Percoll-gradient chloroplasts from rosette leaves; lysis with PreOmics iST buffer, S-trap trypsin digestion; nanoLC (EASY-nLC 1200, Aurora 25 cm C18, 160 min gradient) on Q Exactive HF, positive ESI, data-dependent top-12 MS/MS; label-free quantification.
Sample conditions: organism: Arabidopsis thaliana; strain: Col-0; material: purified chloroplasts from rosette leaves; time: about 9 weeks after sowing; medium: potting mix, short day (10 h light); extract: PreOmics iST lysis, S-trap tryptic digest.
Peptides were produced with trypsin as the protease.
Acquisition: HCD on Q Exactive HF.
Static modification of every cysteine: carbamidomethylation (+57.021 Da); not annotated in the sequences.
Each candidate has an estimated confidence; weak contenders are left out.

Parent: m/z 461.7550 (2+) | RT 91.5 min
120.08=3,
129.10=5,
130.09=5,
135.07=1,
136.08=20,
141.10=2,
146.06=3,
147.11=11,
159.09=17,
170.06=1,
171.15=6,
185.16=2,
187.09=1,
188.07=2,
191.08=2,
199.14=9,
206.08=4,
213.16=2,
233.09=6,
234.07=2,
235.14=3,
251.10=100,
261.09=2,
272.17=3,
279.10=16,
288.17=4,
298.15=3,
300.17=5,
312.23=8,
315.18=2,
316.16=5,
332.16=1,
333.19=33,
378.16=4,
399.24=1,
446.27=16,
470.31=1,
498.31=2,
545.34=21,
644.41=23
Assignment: DYVVLWK (confidence 0.99)
PTMs: none | Chemical formula: C46H67N9O11 | Precursor mass error: -0.6 ppm | Bond coverage: 5 of 6 | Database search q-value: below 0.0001 | From protein: Ferredoxin-thioredoxin reductase subunit A2, chloroplastic (FTRA2, Q8LBP6) | Position in protein: 138-144 | Order not shown by the fragments: D1-Y2
Peak assignments: 129.10 -> y1-H2O | 130.09 -> y1-NH3 | 136.08 -> imm(Y) | 147.11 -> y1 | 159.09 -> imm(W) | 171.15 -> int. VV-CO | 185.16 -> int. VL-CO | 199.14 -> int. VV | 213.16 -> int. VL | 251.10 -> a2 | 261.09 -> b2-H2O | 272.17 -> int. LW-CO | 279.10 -> b2 | 300.17 -> int. LW | 312.23 -> int. VVL | 315.18 -> y2-H2O | 316.16 -> y2-NH3 | 333.19 -> y2 | 378.16 -> b3 | 399.24 -> int. VLW | 446.27 -> y3 | 498.31 -> int. VVLW | 545.34 -> y4 | 644.41 -> y5